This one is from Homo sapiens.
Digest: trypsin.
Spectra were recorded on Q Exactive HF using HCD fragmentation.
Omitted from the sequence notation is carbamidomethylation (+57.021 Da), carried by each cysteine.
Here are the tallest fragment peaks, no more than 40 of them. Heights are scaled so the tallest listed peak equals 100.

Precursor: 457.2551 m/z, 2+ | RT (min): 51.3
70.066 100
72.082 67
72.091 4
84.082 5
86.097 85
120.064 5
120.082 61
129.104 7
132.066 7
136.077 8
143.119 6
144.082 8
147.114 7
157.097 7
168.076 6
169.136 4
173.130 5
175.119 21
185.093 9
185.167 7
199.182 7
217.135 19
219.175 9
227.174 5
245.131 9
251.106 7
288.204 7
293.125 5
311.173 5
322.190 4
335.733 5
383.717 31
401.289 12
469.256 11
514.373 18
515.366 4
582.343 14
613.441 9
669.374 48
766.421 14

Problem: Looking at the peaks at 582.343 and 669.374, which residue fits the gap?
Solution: The peaks are 87.031 apart, matching serine (S) with residue mass 87.032.

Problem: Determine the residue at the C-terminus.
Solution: That is arginine (R).

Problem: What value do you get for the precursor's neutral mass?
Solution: 912.496 Da. Working: subtract the proton mass 1.00728 from the m/z, then multiply by 2.

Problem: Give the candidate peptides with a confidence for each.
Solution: FPSLFFR
Confidence: very strong, 99%

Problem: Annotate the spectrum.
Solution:
70.07,imm(P)
86.10,imm(L/I)
120.08,imm(F)
669.37,y5+
383.72,y6++
175.12,y1+
217.14,a2+
766.42,y6+
582.34,y4+
469.26,y3+
185.09,internal PS
245.13,b2+
157.10,internal PS-CO
322.19,y2+

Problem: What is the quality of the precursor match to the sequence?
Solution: Error in ppm: +10.8 (calculated m/z 457.2502).

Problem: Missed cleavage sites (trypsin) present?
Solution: Zero.

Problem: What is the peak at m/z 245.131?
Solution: The m/z 245.131 peak is b2+, meaning the first 2 residues (FP), charge 1+.

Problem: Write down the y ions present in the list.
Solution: y1, y2, y3, y4, y5 and y6.